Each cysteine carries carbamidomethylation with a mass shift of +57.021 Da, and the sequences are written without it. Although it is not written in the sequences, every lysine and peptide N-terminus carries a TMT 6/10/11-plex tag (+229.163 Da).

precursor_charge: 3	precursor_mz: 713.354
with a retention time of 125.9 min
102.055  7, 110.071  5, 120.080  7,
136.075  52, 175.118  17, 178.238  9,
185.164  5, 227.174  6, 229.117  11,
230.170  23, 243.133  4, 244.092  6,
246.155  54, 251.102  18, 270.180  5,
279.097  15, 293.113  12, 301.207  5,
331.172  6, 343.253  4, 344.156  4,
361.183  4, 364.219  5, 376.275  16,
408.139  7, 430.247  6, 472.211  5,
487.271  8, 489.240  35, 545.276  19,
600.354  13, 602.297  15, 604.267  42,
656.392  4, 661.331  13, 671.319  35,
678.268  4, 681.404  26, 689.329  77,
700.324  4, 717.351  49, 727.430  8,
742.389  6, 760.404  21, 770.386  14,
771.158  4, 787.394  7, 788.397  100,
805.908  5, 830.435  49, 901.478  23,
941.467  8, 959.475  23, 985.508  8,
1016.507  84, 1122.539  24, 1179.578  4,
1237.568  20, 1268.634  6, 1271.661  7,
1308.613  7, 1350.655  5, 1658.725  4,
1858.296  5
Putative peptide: AEDGSVIDYELIDQDAR
Match confidence: 99%
Competing matches: none in contention
Formula: C88[13C]4H145N22[15N]O35
Theoretical neutral mass: 2137.0378 Da
Intensity explained: 84%
Cleavages seen: 16 of 16
Protein: Annexin (ANXA2, A0ABI8A2I2)
Residues: 208-224
Neutral mass: 2137.040 Da
Residues whose order the peaks leave open: none
Assigned peaks:
102.055  7 = E immonium, 110.071  5 = none, 120.080  7 = none,
136.075  52 = Y immonium, 175.118  17 = y1+, 178.238  9 = none,
185.164  5 = none, 227.174  6 = int(LI), 229.117  11 = int(ID),
230.170  23 = tag ion, 243.133  4 = int(EL), 244.092  6 = int(DQ),
246.155  54 = y2+, 251.102  18 = int(DY-CO), 270.180  5 = none,
279.097  15 = int(DY), 293.113  12 = int(YE), 301.207  5 = b1+,
331.172  6 = none, 343.253  4 = none, 344.156  4 = y3-NH3+,
361.183  4 = y3+, 364.219  5 = none, 376.275  16 = none,
408.139  7 = int(DYE), 430.247  6 = b2+, 472.211  5 = y4-NH3+,
487.271  8 = none, 489.240  35 = y4+, 545.276  19 = b3+,
600.354  13 = none, 602.297  15 = b4+, 604.267  42 = y5+,
656.392  4 = none, 661.331  13 = a5+, 671.319  35 = b5-H2O+,
678.268  4 = none, 681.404  26 = none, 689.329  77 = b5+,
700.324  4 = y6-NH3+, 717.351  49 = y6+, 727.430  8 = none,
742.389  6 = none, 760.404  21 = a6+, 770.386  14 = b6-H2O+,
771.158  4 = none, 787.394  7 = none, 788.397  100 = b6+,
805.908  5 = none, 830.435  49 = y7+, 901.478  23 = b7+,
941.467  8 = y8-H2O+, 959.475  23 = y8+, 985.508  8 = none,
1016.507  84 = b8+, 1122.539  24 = y9+, 1179.578  4 = b9+,
1237.568  20 = y10+, 1268.634  6 = none, 1271.661  7 = none,
1308.613  7 = b10+, 1350.655  5 = y11+, 1658.725  4 = none,
1858.296  5 = none

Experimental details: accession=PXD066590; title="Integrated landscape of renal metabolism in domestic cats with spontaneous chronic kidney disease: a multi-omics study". This one is from Felis catus. Experimental condition: material: kidney cortex. Proteins were subjected to digestion with trypsin. Analysis was carried out on Orbitrap Fusion Lumos.